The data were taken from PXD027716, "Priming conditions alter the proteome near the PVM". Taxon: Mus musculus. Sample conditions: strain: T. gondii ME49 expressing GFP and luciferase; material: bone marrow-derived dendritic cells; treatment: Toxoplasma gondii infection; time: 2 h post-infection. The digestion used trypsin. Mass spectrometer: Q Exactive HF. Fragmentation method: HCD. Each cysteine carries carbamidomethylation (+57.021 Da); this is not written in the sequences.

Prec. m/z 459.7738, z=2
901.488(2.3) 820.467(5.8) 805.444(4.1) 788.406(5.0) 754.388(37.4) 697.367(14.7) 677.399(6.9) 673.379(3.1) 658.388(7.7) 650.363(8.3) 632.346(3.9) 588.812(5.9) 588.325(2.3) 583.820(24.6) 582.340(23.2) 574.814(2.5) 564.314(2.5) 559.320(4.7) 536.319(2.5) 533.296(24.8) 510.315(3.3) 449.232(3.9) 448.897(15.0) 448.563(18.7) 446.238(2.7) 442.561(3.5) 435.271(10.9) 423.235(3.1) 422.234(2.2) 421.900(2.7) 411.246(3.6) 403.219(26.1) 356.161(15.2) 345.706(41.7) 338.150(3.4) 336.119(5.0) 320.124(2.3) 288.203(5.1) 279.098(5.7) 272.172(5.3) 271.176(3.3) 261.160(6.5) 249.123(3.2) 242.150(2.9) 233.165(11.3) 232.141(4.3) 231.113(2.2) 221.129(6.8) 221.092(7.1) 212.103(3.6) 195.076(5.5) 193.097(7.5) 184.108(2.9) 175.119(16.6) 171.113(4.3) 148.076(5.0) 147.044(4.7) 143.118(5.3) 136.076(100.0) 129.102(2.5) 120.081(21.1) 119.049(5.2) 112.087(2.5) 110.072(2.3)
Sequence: LFVLVDGR
Match confidence: 0.90
Close rivals: -
Chemical formula: C43H71N11O11
Calculated monoisotopic mass: 917.5335 Da
Error: -0.4 ppm
Matched intensity: 13%
Bond coverage: 5 of 7
Species: Mus musculus
Explained peaks:
y1: 175.12
y2: 232.14
y4: 446.24
y5: 559.32
y6: 658.39
b2: 261.16
a2: 233.17
imm R-NH3: 112.09
imm F: 120.08
Probably mixed in: YGDFFIR (2+), giving b2 221.09, y2 288.20, b3 336.12, y3 435.27, y4 582.34, y5 697.37, y6 754.39